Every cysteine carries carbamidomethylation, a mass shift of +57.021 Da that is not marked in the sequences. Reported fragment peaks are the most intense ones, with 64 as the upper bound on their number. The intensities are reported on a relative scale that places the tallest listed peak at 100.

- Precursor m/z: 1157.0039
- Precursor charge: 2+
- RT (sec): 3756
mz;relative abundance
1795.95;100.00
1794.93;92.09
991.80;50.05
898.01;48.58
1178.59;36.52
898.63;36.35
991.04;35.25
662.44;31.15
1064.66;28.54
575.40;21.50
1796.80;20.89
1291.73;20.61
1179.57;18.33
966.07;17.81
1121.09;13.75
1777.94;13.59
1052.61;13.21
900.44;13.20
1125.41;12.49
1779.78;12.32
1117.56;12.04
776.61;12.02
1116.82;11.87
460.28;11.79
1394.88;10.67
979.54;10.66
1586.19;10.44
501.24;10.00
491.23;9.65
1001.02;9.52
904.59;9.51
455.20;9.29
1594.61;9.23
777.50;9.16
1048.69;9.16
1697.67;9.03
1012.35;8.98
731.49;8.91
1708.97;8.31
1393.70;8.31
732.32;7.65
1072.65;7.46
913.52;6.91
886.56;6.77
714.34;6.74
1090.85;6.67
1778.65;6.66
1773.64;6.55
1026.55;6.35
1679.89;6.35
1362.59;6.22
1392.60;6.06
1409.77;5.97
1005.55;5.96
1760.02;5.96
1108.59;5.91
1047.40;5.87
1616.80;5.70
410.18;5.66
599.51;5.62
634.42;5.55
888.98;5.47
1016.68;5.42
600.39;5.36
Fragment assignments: y4 = 460.28, y5 = 575.40, y6 = 662.44, y7 = 776.61, y8 = 904.59, y9 = 1064.66, y10 = 1178.59, y11 = 1291.73, y15 = 1794.93, y15 2+ = 898.01, y16 2+ = 991.04, y17 2+ = 1026.55, b12 = 1409.77, y8-H2O = 886.56, y14-H2O = 1679.89, y15-NH3 = 1777.94, y15-H2O 2+ = 888.98, b5-H2O = 501.24, b9-NH3 = 1005.55, b10-H2O = 1117.56, b12-NH3 = 1392.60, a5 = 491.23, y10 M+1 = 1179.57, y15 M+1 = 1795.95
Match: GM[+15.9949]GAWPSW[+31.9898]TLNCQNSDTLAR
Posterior probability: 85%
Alternatives: none in contention
Modified residues: oxidation on M2 and dioxidation on W8
Chemical formula: C96H145N29O34S2
Monoisotopic mass: 2311.9950 Da
Explained intensity: 56%
Protein match: Lysozyme like 4 (LYZL4, A0A8D1GZ77)
Position in protein: 119-138
Protein's organism: Sus scrofa
Measured neutral mass: 2311.993 Da

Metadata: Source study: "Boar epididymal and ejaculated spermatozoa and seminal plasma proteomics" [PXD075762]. The analysed material came from Sus scrofa domesticus. Conditions of this sample: strain: Pietrain; material: epididymal spermatozoa; health: mature fertile; fraction: gel band 18; extract: SDS extraction, SDS-PAGE in-gel tryptic digest. Cleavage enzyme: trypsin. Data were collected with CID fragmentation on LTQ Orbitrap Velos. Fragments were measured at unit resolution, so match them within 0.5 m/z.